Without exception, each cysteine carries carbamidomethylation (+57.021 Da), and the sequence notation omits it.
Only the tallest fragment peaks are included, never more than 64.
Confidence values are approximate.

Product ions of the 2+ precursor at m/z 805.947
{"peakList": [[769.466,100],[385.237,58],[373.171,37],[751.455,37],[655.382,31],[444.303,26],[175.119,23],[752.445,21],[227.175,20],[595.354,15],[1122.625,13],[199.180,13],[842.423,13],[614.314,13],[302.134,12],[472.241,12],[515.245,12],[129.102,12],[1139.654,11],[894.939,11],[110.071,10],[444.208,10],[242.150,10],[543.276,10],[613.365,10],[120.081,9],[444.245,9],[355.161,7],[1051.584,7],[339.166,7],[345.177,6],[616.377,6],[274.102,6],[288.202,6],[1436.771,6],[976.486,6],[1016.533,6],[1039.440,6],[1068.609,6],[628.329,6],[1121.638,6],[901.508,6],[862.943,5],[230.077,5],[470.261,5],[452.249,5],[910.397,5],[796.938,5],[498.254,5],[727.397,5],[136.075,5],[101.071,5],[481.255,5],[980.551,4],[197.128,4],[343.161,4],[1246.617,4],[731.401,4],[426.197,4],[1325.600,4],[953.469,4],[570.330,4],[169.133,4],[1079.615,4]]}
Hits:
1) VSDAVAALDPLDLRR (confident, 98%)
Molecular formula: C69H119N21O23 | Calculated mass: 1609.8788 Da | Share of listed intensity explained: 61% | Bonds covered: 9 of 14 | Source protein: Myomesin-2 (MYOM2, P54296) | Location: 471-485
What each peak is: y6 at 769.466 | b4 at 373.171 | y6-H2O at 751.455 | y12++ at 655.382 | y3 at 444.303 | y1 at 175.119 | y6-NH3 at 752.445 | int PLDLR at 595.354 | y10-NH3 at 1122.625 | b9 at 842.423 | b7 at 614.314 | b3 at 302.134 | b5 at 472.241 | y10 at 1139.654 | int AVA at 242.150 | b6 at 543.276 | a5 at 444.245 | b4-H2O at 355.161 | y9-NH3 at 1051.584 | a4 at 345.177 | int SDA at 274.102 | b14 at 1436.771 | y9 at 1068.609 | y10-H2O at 1121.638 | precursor-H2O++ at 796.938 | b8 at 727.397 | y8-NH3 at 980.551 | y10++ at 570.330

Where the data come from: The sample originates from Homo sapiens. The sample: material: right atrium biopsy; clinical group: mitral valve regurgitation; fraction: 10. The protease used was trypsin. Fragmentation was carried out by HCD, with Q Exactive as the instrument.